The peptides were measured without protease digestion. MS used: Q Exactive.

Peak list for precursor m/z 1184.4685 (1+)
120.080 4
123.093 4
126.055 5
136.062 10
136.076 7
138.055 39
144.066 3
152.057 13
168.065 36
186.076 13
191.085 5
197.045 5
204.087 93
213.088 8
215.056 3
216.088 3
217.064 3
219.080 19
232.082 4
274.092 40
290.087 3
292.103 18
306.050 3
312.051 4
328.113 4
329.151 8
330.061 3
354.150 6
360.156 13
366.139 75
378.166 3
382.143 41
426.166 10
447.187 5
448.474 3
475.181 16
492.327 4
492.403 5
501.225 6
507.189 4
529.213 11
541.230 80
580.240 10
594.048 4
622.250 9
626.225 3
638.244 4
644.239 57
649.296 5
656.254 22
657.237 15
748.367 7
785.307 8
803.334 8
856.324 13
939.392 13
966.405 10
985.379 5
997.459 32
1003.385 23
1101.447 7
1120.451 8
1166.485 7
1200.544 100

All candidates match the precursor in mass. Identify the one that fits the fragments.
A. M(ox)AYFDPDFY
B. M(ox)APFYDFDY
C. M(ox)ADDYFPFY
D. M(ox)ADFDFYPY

Answer: A, M(ox)AYFDPDFY. b and y ions matched in the spectrum: 10 for A, 3 for B, 5 for C and 3 for D.

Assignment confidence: 0.99
Peak assignments: 329.151 y2, 541.230 y4, 656.254 y5, 803.334 y6, 219.080 b2, 382.143 b3, 529.213 b4, 644.239 b5, 856.324 b7, 1003.385 b8, 426.166 y3-H2O, 638.244 y5-H2O, 785.307 y6-H2O, 580.240 b5-CH4SO, 626.225 b5-H2O, 939.392 b8-CH4SO, 985.379 b8-H2O, 191.085 a2, 354.150 a3, 328.113 int. DPD, 360.156 int. FDP, 475.181 int. FDPD, 120.080 immonium F, 136.076 immonium Y